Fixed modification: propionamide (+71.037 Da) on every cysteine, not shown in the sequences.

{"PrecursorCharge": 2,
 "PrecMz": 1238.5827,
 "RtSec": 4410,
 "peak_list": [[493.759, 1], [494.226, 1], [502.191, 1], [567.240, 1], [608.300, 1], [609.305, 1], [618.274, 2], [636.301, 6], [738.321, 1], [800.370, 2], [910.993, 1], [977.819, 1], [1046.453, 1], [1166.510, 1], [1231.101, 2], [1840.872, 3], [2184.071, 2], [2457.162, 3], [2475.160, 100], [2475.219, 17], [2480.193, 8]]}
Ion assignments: y4 (494.226) | a6 (608.300) | b6 (636.301) | y17 (1840.872)
Potential peptides: {"QTYSGVPIIAANM[Oxidation]DTVGTFEM[Oxidation]AK": "60%", "none of these": "40%"}

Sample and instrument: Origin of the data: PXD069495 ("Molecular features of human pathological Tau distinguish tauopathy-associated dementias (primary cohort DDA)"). Organism(s): Homo sapiens. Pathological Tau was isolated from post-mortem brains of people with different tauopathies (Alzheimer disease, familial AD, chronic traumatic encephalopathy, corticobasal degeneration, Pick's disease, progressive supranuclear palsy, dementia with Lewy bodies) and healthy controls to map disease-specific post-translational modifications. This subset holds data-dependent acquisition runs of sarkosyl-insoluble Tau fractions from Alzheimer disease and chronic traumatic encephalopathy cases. The proteins underwent trypsin digestion. Spectra from timsTOF Pro.